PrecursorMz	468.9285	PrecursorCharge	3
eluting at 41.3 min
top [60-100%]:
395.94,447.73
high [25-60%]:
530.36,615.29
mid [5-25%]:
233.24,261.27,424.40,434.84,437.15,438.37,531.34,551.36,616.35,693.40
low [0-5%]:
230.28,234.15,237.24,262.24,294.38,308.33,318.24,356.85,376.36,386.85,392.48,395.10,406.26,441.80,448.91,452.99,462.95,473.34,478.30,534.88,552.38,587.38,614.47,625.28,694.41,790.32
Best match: (+229.16)-TM(+15.99)HPYGPK(+229.16)
Match confidence: confident
Elemental formula: C58[13C]8H103N13[15N]2O16S | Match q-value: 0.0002 | Measured neutral mass: 1403.764 Da
Explained peaks:
  308.33 b3^2+
  356.85 b4^2+
  376.36 y1
  395.94 y5^2+
  438.37 b5^2+
  473.34 y2
  478.30 b2
  530.36 y3
  531.34 y3 iso1
  587.38 a3
  615.29 b3
  616.35 b3 iso1
  693.40 y4
  694.41 y4 iso1

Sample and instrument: Sample from Paratrimastix pyriformis. The sample: material: cells; tmt channels: differential centrifugation subcellular fractions (LOPIT). Enzyme used for proteolysis: trypsin. These are CID spectra acquired on Orbitrap Fusion. Fragment m/z values are accurate only to about 0.5.